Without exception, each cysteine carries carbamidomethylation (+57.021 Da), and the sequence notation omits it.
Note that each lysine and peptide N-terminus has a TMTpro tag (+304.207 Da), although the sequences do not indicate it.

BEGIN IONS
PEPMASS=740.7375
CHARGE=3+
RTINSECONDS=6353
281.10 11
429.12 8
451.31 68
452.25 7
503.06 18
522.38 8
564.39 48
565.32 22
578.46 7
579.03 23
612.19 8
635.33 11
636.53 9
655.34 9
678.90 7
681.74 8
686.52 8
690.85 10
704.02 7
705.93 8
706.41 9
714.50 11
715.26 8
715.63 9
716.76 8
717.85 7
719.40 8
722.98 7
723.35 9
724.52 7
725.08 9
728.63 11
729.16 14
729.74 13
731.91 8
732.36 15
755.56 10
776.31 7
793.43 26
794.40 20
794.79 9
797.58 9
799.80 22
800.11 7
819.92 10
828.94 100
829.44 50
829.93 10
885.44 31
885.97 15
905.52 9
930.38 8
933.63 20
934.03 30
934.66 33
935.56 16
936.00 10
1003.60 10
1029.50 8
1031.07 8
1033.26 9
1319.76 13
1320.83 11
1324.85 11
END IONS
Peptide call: FMPIPMYDASQALK, 90%
Chemical formula: C90[13C]14H164N18[15N]4O26S2 | Bonds covered: 5 of 13 | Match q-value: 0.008 | Species: Homo sapiens | Neutral mass: 2219.191 Da
Ion assignments: b12++ = 828.94, y1+ = 451.31, y2+ = 564.39, b13++ or y13++ = 885.44, b4+ or b11++ = 793.43, b10++ = 729.74, y10++ = 714.50, y3+ = 635.33, b6-H2O+ = 1003.60, y12++ or b12-H2O++ = 819.92

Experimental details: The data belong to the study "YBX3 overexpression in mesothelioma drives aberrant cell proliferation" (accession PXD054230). Sample from Homo sapiens. Experimental condition: material: cultured cells; mixed conditions: mesothelioma patient-derived cell lines 7T, 8T, 13T and healthy primary control cells. The enzyme used for digestion was trypsin. The mass spectrometer used was Orbitrap Fusion Lumos, with CID as the fragmentation method. Fragment masses are of low resolution, good to about 0.5 m/z.